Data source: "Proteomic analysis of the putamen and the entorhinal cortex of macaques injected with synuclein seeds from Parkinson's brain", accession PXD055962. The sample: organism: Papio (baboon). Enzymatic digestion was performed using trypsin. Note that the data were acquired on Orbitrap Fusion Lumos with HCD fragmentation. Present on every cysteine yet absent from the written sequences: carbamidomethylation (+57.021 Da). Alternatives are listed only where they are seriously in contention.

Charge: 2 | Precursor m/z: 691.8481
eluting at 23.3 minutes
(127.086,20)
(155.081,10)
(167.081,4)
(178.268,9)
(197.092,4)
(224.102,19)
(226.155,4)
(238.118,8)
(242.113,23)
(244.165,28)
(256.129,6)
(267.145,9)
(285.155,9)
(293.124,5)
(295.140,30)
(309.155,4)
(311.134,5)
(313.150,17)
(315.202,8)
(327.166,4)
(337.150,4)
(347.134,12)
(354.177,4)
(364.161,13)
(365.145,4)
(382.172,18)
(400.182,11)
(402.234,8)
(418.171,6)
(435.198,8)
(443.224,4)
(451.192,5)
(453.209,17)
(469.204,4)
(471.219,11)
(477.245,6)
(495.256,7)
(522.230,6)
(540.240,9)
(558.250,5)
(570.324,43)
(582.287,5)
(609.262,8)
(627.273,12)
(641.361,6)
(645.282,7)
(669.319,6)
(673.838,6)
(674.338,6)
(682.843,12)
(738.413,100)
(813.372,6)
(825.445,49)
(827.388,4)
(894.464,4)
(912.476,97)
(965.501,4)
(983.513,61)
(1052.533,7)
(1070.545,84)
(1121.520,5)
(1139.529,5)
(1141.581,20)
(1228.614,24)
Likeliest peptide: GPSASASSPAPASAPK [0.99]
Chemical formula: C58H95N17O22 | Mass error: -1.5 ppm | Explained intensity: 85% | From protein: Neural cell adhesion molecule 1 (NCAM1, A0A2I3NI70) | Residues: 947-962 | Neutral mass: 1381.682 Da | Residues the ladder does not order: G1-P2, P11-A12, P15-K16
Marked peaks: 127.086 -> a2, 155.081 -> b2, 224.102 -> b3-18, 226.155 -> y2-18, 238.118 -> PSA-18 internal, 242.113 -> b3, 244.165 -> y2, 256.129 -> PSA internal, 285.155 -> a4, 295.140 -> b4-18, 313.150 -> b4, 315.202 -> y3, 327.166 -> APAS internal, 382.172 -> b5-18, 400.182 -> b5, 402.234 -> y4, 443.224 -> a6, 453.209 -> b6-18, 471.219 -> b6, 495.256 -> PAPASA internal, 540.240 -> b7-18, 558.250 -> b7, 570.324 -> y6, 627.273 -> b8-18, 641.361 -> y7, 645.282 -> b8, 682.843 -> p-18(2+), 738.413 -> y8, 813.372 -> b10, 825.445 -> y9, 894.464 -> y10-18, 912.476 -> y10, 965.501 -> y11-18, 983.513 -> y11, 1052.533 -> y12-18, 1070.545 -> y12, 1121.520 -> b14-18, 1139.529 -> b14, 1141.581 -> y13, 1228.614 -> y14